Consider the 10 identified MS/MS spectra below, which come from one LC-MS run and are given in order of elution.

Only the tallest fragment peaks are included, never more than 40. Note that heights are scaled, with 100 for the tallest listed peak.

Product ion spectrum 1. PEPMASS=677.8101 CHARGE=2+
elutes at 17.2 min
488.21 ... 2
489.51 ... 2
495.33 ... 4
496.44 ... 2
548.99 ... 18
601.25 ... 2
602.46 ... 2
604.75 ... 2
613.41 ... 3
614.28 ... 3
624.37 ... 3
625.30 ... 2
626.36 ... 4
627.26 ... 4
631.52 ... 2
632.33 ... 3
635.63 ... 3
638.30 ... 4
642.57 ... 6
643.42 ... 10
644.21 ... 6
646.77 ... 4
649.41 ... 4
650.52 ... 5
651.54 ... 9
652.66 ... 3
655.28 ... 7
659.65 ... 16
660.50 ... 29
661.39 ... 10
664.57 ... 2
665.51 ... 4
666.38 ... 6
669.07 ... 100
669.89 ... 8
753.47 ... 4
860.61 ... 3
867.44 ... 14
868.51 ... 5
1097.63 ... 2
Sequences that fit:
* EETKNEENFSK (99%)
Chemical formula: C56H87N15O24
Share of listed intensity explained: 48%
Taxon: Clostridioides difficile
Fragment matches:
669.07  prec-H2O 2+
548.99  y9 2+
867.44  y7
868.51  y7 13C
753.47  y6
495.33  y4
624.37  y5
860.61  b7
488.21  b4

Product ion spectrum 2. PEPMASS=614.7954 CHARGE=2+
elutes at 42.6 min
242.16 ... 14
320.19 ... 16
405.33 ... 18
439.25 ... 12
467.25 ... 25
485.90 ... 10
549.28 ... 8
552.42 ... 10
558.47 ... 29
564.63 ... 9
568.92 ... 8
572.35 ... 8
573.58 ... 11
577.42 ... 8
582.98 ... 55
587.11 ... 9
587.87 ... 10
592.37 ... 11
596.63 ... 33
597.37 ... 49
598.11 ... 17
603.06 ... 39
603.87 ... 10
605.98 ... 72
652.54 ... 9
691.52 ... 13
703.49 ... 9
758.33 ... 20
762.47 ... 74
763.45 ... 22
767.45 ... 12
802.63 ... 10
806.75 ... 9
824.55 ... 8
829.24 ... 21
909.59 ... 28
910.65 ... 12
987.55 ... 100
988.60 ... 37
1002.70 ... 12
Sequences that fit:
* IQGYDYINDK (90%)
Chemical formula: C55H81N13O19
Share of listed intensity explained: 32%
Taxon: Clostridioides difficile
Fragment matches:
987.55  y8
605.98  prec-H2O 2+
988.60  y8 13C
558.47  y9 2+
242.16  b2
767.45  y6
652.54  y5
577.42  b5

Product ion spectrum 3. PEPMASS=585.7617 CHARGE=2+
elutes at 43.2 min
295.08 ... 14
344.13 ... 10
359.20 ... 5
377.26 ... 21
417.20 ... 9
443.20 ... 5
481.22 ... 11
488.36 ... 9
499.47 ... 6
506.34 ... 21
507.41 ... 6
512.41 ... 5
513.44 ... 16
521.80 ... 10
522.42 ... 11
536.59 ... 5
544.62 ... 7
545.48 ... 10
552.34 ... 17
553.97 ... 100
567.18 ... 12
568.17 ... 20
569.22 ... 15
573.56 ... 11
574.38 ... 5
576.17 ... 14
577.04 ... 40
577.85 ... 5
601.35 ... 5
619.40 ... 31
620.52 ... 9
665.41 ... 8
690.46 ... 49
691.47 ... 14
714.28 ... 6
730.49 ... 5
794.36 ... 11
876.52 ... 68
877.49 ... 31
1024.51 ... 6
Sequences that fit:
* M(+15.99)M(+15.99)WALETEK (99%)
Chemical formula: C50H79N11O17S2
Share of listed intensity explained: 57%
Fragment matches:
876.52  y7
690.46  y6
577.04  prec-H2O 2+
619.40  y5
877.49  y7 13C
506.34  y4
377.26  y3
552.34  b4
691.47  y6 13C
295.08  b2
794.36  b6
481.22  b3
488.36  y4-H2O
620.52  y5 13C
665.41  b5
1024.51  b8
507.41  y4 13C
359.20  y3-H2O
512.41  y8 2+
601.35  y5-H2O

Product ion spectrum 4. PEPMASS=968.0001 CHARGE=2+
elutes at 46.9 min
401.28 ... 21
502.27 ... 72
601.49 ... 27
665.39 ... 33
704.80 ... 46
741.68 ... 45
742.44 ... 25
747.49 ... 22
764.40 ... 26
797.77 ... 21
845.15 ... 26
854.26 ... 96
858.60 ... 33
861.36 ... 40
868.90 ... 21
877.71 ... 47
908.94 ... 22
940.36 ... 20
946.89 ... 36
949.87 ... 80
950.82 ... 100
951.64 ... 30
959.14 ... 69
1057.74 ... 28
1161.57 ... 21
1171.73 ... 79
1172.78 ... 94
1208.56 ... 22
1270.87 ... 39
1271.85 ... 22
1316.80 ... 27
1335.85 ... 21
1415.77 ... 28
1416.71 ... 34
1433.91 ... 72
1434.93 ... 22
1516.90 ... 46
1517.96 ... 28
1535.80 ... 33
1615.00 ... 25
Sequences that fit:
* EVLGEHVNQAGSLVTPER (99%)
Chemical formula: C82H135N25O29
Share of listed intensity explained: 57%
Taxon: Clostridioides difficile
Fragment matches:
854.26  y16 2+
1171.73  y11
1433.91  b14
502.27  y4
959.14  prec-H2O 2+
1516.90  b15-H2O
704.80  y13 2+
1270.87  y12
858.60  y8
665.39  b6
1057.74  y10
1517.96  b15-H2O 13C
1415.77  b14-H2O
601.49  y5
1316.80  b13-H2O
764.40  b7
845.15  y16-H2O 2+
1615.00  b16-NH3
1271.85  y12 13C
747.49  b7-NH3
1434.93  b14 13C
401.28  y3
797.77  y15 2+

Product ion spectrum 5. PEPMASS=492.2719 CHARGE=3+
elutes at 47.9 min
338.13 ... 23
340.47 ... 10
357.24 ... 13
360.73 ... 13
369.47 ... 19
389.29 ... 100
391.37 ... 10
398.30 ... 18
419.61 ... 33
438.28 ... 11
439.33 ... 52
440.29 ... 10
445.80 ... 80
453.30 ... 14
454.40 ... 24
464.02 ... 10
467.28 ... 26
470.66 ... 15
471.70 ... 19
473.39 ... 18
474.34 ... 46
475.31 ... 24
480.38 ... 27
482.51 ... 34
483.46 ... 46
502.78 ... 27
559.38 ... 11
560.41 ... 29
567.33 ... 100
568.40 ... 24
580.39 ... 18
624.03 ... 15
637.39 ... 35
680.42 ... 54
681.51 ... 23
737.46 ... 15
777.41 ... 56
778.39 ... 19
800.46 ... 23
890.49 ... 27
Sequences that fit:
* REAPIIGTGIEYR (99%)
Chemical formula: C65H107N19O20
Share of listed intensity explained: 41%
Taxon: Clostridioides difficile
Fragment matches:
567.33  b5
680.42  b6
439.33  b9-H2O 2+
637.39  y5
419.61  b8 2+
890.49  y8-H2O
467.28  y3
568.40  b5 13C
681.51  b6 13C
338.13  y2
369.47  b7 2+
580.39  y4
398.30  y7 2+
737.46  b7
357.24  b3

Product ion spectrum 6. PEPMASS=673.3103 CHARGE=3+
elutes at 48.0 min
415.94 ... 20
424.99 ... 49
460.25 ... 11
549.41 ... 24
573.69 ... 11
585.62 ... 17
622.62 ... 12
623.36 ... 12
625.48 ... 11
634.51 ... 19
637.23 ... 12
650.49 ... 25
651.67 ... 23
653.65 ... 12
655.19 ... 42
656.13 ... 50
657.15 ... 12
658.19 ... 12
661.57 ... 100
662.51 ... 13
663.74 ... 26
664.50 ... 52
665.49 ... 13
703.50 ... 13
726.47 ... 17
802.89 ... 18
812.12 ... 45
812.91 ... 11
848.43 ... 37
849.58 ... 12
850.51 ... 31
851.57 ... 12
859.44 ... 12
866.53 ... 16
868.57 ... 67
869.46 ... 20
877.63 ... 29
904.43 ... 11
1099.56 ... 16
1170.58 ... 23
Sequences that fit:
* TYIGTTESMDAPTTPNYR (90%)
Chemical formula: C86H132N22O32S
Share of listed intensity explained: 33%
Fragment matches:
424.99  y7 2+
812.12  y15-H2O 2+
848.43  y7
877.63  y16 2+
650.49  y5
549.41  y4
1170.58  b11
634.51  b12 2+
726.47  b14-H2O 2+
1099.56  b10
849.58  y7 13C
637.23  b6
625.48  b12-H2O 2+

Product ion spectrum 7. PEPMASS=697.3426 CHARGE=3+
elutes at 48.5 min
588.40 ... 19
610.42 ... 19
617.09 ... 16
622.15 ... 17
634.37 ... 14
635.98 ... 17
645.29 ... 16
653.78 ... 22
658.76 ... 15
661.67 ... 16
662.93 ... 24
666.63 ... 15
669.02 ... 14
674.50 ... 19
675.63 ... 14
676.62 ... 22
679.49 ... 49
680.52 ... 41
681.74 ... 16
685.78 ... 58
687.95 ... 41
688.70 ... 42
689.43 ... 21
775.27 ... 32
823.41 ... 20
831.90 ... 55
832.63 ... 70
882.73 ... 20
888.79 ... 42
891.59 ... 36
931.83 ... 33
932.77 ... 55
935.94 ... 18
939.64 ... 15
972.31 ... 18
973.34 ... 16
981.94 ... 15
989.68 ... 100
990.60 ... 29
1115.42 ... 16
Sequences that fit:
* LNSLNNESVSQTIHNEYK (90%)
Chemical formula: C88H140N26O33
Share of listed intensity explained: 18%
Fragment matches:
831.90  y14 2+
888.79  y15 2+
931.83  y16 2+
775.27  y13 2+
653.78  y11 2+ or y17-H2O 3+
972.31  b17 2+

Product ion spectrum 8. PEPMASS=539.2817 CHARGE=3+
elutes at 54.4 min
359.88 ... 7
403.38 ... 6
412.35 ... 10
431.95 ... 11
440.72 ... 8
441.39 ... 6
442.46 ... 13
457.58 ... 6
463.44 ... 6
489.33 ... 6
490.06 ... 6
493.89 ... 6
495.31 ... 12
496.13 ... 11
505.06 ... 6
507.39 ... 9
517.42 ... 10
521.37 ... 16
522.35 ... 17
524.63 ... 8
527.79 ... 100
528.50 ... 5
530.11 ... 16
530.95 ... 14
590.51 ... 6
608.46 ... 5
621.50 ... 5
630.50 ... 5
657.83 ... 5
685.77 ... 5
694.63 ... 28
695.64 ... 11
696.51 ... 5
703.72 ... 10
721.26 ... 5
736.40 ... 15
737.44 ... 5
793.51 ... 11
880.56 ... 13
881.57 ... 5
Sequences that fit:
* LPPQATQSGDVDIFK (99%)
Chemical formula: C72H114N18O24
Share of listed intensity explained: 34%
Fragment matches:
694.63  y13-H2O 2+
522.35  y4
736.40  y6 or b7
880.56  y8 or b9
793.51  y7
431.95  b9-H2O 2+ or y8-H2O 2+
703.72  y13 2+
412.35  b8 2+
507.39  b5
440.72  y8 2+ or b9 2+
505.06  y9 2+
403.38  b8-H2O 2+
608.46  b6
621.50  y5

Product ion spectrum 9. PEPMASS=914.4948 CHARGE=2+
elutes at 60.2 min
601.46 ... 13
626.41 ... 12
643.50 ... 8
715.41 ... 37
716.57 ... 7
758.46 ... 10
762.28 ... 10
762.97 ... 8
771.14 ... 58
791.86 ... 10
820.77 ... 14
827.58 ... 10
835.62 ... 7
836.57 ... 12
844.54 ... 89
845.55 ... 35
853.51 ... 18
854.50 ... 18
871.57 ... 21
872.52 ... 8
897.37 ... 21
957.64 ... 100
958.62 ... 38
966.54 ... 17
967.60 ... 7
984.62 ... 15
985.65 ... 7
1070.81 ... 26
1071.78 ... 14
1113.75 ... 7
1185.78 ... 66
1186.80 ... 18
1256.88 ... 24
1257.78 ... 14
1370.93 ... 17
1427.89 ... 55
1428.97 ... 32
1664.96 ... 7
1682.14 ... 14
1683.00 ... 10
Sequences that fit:
* TSVIGNADIIENNQLVK (99%)
Chemical formula: C78H134N22O28
Share of listed intensity explained: 89%
Fragment matches:
957.64  y8
844.54  y7
1185.78  y10
771.14  y14 2+
1427.89  y13
958.62  y8 13C
715.41  y6
845.55  y7 13C
1428.97  y13 13C
1070.81  y9
1256.88  y11
871.57  b9
853.51  b9-H2O
1186.80  y10 13C
1370.93  y12
984.62  b10
1071.78  y9 13C
1257.78  y11 13C
1682.14  b16
820.77  y15 2+
601.46  y5
626.41  b7-NH3
762.28  y14-H2O 2+
1683.00  b16 13C
827.58  y7-NH3
758.46  b8
643.50  b7
872.52  b9 13C
985.65  b10 13C
1113.75  b11
1664.96  b16-NH3
716.57  y6 13C

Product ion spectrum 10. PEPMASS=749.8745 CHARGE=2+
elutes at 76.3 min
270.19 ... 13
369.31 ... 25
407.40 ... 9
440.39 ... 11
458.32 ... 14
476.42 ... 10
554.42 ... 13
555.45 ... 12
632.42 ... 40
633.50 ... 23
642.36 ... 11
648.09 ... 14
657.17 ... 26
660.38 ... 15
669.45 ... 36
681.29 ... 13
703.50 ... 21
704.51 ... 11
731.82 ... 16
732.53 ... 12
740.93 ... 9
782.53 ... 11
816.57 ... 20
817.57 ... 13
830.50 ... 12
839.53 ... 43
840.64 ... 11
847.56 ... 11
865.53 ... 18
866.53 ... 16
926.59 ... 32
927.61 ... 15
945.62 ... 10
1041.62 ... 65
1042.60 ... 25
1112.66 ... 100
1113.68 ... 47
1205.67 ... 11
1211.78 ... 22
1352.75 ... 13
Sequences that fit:
* DATVADSGIDFLFK (99%)
Chemical formula: C68H103N15O23
Share of listed intensity explained: 77%
Fragment matches:
1112.66  y10
1041.62  y9
1113.68  y10 13C
839.53  y7
632.42  a7
669.45  y5
926.59  y8
657.17  y12 2+
1042.60  y9 13C
369.31  b4-H2O
1211.78  y11
660.38  b7
927.61  y8 13C
648.09  y12-H2O 2+
458.32  b5
1352.75  b13
270.19  b3-H2O
554.42  y4
830.50  b9
782.53  y6
840.64  y7 13C
642.36  b7-H2O
1205.67  b12
440.39  b5-H2O
945.62  b10
740.93  prec-H2O 2+
407.40  y3

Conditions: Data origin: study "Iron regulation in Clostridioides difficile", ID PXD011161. The sample is from Clostridioides difficile 050-P50-2011. The study examines how Clostridioides difficile adapts to iron limitation and what role the ferric uptake regulator Fur plays, using transcriptomics, proteomics and metabolomics. Wild type and a fur mutant were grown in minimal medium with low (0.2 µM) or high (15 µM) iron and harvested in exponential phase. Conditions of this sample: material: cells (cytoplasmic proteome); genotype: wild type; treatment: high iron; dose: 15 µM iron; time: exponential growth phase; medium: Clostridium difficile minimal medium (CDMM). Digestion protease: trypsin. Fragmentation by CID; spectra measured on LTQ Orbitrap Elite. Fragment masses are of low resolution, good to about 0.5 m/z.